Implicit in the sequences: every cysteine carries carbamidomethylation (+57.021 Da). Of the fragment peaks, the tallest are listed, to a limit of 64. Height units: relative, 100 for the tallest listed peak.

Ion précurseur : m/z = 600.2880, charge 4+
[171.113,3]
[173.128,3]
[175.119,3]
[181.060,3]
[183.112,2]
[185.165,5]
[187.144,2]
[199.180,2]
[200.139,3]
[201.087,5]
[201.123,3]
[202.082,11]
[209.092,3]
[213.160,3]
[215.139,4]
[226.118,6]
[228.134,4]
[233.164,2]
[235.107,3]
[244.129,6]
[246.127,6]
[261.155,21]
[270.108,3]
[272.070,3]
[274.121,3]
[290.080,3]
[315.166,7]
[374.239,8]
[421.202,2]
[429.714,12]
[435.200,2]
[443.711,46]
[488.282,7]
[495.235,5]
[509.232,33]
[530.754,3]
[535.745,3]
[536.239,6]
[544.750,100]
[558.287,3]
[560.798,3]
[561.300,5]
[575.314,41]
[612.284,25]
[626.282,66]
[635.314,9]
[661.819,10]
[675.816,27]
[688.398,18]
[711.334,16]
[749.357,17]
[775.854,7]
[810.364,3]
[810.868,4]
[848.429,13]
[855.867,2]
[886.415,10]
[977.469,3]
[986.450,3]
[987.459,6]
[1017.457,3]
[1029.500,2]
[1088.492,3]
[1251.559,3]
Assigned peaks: {"261.155": "y_2", "374.239": "y_3", "488.282": "y_4", "575.314": "y_5", "688.398": "y_6", "848.429": "y_7", "977.469": "y_8", "635.314": "b_5", "749.357": "b_6", "886.415": "b_7", "443.711": "b_7^2", "1017.457": "b_8", "509.232": "b_8^2", "1088.492": "b_9", "544.750": "b_9^2", "1251.559": "b_10", "626.282": "b_10^2", "675.816": "b_11^2", "711.334": "b_12^2", "775.854": "b_13^2", "855.867": "b_14^2", "244.129": "y_2-NH3", "558.287": "y_5-NH3", "435.200": "b_7-NH3^2", "535.745": "b_9-H2O^2", "536.239": "b_9-NH3^2", "171.113": "int(VA)", "173.128": "int(LS-CO)", "183.112": "int(LS-H2O)", "200.139": "int(NI-CO)", "201.087": "int(AE)", "201.123": "int(LS)", "202.082": "int(SN)", "228.134": "int(NI)", "235.107": "int(AY)", "246.127": "int(CL-CO)", "272.070": "int(EC-H2O)", "274.121": "int(CL)", "290.080": "int(EC)", "315.166": "int(LSN)"}
Candidate peptides:
#1 RVYTDNHMAYVAECLSNINK - 0.99
Modified residues: only the fixed ones | Elemental formula: C102H160N30O33S2 | Calculated monoisotopic mass: 2397.1206 Da | Backbone bonds with an ion: 14 of 19 | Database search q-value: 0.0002 | Protein's organism: Coprothermobacter proteolyticus | Residues whose order the peaks leave open: R1-D5, N19-K20

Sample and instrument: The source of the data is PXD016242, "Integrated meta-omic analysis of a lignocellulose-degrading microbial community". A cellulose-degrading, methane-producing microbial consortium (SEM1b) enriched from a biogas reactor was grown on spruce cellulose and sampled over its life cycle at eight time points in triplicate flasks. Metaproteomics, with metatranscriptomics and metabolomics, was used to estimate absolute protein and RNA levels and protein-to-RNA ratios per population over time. Conditions of this sample: organism: SEM1b microbial consortium (Ruminiclostridium thermocellum, Coprothermobacter proteolyticus, Methanothermobacter thermautotrophicus and others); material: cells from culture; medium: spruce cellulose medium; time: 13 h. Proteins were digested with trypsin. MS2 spectra: HCD, acquired on Q Exactive.